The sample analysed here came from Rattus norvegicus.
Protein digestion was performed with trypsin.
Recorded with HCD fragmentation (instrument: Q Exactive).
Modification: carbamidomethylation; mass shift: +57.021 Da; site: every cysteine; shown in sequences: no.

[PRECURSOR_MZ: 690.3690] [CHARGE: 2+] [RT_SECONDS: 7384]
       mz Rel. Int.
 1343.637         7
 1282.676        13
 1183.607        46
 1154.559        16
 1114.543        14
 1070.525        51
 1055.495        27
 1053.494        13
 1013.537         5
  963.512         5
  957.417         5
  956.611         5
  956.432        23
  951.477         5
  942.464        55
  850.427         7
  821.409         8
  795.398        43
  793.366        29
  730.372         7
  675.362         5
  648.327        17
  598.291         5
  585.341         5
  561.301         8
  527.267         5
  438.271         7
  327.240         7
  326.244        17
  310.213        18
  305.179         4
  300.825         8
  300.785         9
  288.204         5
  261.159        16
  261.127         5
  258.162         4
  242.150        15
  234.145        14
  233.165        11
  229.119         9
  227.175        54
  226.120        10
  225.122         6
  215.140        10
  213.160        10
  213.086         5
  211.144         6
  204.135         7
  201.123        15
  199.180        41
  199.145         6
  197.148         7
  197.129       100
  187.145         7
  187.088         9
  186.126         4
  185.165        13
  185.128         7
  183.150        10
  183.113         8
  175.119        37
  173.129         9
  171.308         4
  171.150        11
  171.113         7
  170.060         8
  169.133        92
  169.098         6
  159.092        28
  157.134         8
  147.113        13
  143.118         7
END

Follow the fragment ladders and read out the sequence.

Precursor: m/z 690.3690; charge: 2+; neutral mass: 1378.723 Da.

y series, read from the C-terminus, beginning at water plus a proton (19.018):
y1 175.119: +156.101 = R
y(n) 561.301: +386.182 = a stretch that the mass alone does not identify
y(n) 648.327: +87.026 = S
y(n) 795.398: +147.071 = F
y(n) 942.464: +147.066 = F
y(n) 1070.525: +128.061 = Q
y(n) 1183.607: +113.082 = L/I
y(n) 1282.676: +99.069 = V
MH+ - last y ion: 97.05 = P

b series, N-terminal end first, starting from the mass of a proton (1.007):
b2 197.129: +196.122 = a gap, perhaps P + V
b3 310.213: +113.084 = L/I
b4 438.271: +128.058 = Q
b5 585.341: +147.070 = F

Putting the steps together: PVLQFFS[386.182]R. This is not a full sequence. Any L could be I.

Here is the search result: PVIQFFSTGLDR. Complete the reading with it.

TGLD weighs 386.180, for the gap of 386.182.
Its calculated mass is 1378.725 Da, and the precursor gives 1378.723.

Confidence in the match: near certain, 99%
What each peak is:
175.119,y1
561.301,y5
648.327,y6
795.398,y7
942.464,y8
1070.525,y9
1183.607,y10
1282.676,y11
197.129,b2
310.213,b3
438.271,b4
585.341,b5
1053.494,y9-NH3
169.133,a2
143.118,GL-CO internal
171.113,GL internal
185.165,VI-CO internal
201.123,LD-CO internal
213.160,VI internal
229.119,LD internal
242.150,IQ internal